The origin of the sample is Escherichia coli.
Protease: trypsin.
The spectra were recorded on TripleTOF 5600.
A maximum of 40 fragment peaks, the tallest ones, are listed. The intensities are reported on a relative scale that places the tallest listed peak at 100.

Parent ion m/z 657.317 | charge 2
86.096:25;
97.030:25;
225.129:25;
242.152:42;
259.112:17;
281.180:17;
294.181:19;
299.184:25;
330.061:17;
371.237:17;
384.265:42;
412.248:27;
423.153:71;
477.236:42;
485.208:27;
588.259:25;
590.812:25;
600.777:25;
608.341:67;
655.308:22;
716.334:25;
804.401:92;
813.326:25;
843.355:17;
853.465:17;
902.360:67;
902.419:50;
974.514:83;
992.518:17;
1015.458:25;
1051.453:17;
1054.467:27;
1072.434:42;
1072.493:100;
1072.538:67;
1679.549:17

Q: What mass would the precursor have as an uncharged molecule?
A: M = (m/z − 1.00728) × 2 = 1312.619 Da.

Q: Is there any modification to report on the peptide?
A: Yes (phosphorylation on S9).

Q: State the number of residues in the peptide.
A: 11 residues in total.

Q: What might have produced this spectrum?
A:
1) LQGIAQQNS(ph)FK (prob. 0.99)

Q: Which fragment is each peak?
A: 86.10: Imm-L/I, 242.15: b2, 294.18: y2, 412.25: b4, 600.78: y10++, 804.40: y7-H3PO4, 813.33: y6-H2O, 853.47: b8, 902.36: y7, 974.51: y9-H3PO4, 1015.46: y8, 1054.47: y9-H2O, 1072.49: y9

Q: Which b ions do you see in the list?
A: b2, b4 and b8.